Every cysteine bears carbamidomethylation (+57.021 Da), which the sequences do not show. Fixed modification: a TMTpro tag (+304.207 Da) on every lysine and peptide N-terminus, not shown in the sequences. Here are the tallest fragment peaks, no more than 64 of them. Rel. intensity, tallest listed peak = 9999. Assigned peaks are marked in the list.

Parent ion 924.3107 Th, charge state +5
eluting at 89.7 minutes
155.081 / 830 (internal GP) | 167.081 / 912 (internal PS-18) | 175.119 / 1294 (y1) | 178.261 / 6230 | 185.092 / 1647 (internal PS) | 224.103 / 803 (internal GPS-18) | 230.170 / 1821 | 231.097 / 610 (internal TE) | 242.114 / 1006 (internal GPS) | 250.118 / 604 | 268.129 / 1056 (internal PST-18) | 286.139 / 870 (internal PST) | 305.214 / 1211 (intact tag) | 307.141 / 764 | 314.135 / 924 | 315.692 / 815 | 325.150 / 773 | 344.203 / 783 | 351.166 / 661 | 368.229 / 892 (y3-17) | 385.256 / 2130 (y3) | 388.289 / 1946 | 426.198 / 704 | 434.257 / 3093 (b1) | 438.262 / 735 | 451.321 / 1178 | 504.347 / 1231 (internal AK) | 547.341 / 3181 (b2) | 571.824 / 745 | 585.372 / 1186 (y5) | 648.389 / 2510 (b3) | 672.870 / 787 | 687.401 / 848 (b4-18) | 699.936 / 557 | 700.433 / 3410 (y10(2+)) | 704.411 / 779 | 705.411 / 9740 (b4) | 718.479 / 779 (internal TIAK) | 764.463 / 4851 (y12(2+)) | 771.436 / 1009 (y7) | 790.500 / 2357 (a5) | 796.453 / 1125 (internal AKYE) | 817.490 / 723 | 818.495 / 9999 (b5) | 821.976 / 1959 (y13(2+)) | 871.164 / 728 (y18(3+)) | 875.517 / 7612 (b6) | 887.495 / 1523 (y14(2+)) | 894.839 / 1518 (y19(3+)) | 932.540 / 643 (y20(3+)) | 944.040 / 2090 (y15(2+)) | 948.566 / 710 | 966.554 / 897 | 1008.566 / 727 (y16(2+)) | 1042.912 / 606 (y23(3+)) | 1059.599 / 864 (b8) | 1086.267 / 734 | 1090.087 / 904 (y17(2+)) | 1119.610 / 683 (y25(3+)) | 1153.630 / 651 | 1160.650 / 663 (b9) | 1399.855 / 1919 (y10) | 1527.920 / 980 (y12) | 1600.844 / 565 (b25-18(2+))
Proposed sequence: EITGIGPSTTTETETIAKYEIMDGAPVKGESIPIR - confident, 99%
PTMs: only the fixed ones
Matched intensity: 77%
From protein: Vacuolar protein sorting-associated protein 26A (Vps26a, P40336)
Protein positions: 215-249
Precursor neutral mass: 4616.517 Da
Order not shown by the fragments: P7-S8, T11-E12, T13-T15, G24-A25, P26-K28, G29-E30, S31-I32, P33-I34

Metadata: Origin (species): Mus musculus. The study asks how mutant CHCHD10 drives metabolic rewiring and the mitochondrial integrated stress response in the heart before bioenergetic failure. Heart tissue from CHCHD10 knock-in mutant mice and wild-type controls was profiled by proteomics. Experimental condition: material: heart. Digest: trypsin. Acquisition: HCD on Orbitrap Fusion Lumos.